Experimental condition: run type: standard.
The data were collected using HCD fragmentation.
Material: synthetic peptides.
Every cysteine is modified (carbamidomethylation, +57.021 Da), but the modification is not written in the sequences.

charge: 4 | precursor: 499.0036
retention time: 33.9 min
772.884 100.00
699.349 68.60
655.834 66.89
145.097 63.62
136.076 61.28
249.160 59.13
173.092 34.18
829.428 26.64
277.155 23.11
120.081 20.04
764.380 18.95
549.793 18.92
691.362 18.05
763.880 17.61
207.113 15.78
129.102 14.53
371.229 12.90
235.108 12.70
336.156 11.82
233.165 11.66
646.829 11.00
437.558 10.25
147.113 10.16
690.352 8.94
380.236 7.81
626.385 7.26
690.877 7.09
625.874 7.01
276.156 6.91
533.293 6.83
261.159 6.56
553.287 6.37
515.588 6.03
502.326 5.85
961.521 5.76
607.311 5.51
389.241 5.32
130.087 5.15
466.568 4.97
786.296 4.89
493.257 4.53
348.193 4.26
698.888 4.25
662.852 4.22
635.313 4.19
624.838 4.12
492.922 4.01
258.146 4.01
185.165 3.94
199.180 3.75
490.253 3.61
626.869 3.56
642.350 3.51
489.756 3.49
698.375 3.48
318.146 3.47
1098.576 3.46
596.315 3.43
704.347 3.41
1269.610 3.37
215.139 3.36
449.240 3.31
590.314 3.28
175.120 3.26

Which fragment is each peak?
120.081 → F immonium
129.102 → y1-H2O
130.087 → y1-NH3
136.076 → Y immonium
145.097 → a2
147.113 → y1
173.092 → b2
207.113 → AY-CO internal
233.165 → LF-CO internal
235.108 → AY internal
249.160 → YL-CO internal
258.146 → y2-H2O
261.159 → LF internal
276.156 → y2
277.155 → YL internal
318.146 → b3-H2O
336.156 → b3
348.193 → AYL internal
371.229 → y3-H2O
380.236 → y6(2+)
389.241 → y3
437.558 → y11(3+)
449.240 → b4
466.568 → y12(3+)
502.326 → y4
515.588 → y13(3+)
549.793 → y9(2+)
553.287 → y14(3+)
607.311 → y10(2+)
646.829 → y11-H2O(2+)
655.834 → y11(2+)
699.349 → y12(2+)
763.880 → y13-H2O(2+)
764.380 → y13-H2O(2+)+i
772.884 → y13(2+)
829.428 → y14(2+)
961.521 → y8
1098.576 → y9

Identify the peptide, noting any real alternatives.
#1 TAYLFSPDHSDEKLIEK (0.99)

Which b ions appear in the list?
b2, b3 and b4.

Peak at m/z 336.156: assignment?
That peak, m/z 336.156, is b3: the first 3 residues (TAY), charge 1+.